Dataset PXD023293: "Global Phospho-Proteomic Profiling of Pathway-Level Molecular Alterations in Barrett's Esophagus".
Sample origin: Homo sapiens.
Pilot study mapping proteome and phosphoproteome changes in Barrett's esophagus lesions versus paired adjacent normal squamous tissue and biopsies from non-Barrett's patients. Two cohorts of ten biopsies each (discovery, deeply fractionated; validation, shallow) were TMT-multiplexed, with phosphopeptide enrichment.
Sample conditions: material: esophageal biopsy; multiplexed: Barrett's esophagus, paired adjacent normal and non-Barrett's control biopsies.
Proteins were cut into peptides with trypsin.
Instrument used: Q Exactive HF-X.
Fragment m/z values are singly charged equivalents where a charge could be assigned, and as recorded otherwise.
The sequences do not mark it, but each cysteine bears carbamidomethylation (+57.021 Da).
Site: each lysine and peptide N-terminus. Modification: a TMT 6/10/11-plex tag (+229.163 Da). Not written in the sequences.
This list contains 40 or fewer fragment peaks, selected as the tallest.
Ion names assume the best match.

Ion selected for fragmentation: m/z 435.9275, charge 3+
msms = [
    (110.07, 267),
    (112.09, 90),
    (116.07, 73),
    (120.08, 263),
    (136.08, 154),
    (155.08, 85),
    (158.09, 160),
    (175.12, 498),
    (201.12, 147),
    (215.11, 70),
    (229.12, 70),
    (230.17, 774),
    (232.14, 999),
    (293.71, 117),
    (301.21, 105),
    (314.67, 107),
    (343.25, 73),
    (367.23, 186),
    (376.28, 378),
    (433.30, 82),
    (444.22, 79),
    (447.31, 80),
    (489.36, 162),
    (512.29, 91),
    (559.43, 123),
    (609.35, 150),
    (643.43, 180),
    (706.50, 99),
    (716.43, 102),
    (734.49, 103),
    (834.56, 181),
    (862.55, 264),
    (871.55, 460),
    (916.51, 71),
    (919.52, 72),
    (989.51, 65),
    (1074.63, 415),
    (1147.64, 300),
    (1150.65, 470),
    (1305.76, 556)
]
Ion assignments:
mz,ion
175.12,y1
232.14,y2
444.22,y4
734.49,b2
862.55,b3
1074.63,b5
158.09,y1-NH3
215.11,y2-NH3
559.43,a1
706.50,a2
834.56,a3
1305.76,precursor
112.09,Imm-R-NH3
120.08,Imm-F
230.17,cleaved tag
Proposed peptide: KFQPDGR
Certainty: 90%
Molecular formula: C53[13C]8H98N14[15N]2O15
Monoisotopic mass: 1304.7607 Da
Mass error: +0.0 ppm
Intensity explained: 54%
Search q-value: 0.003
Measured neutral mass: 1304.761 Da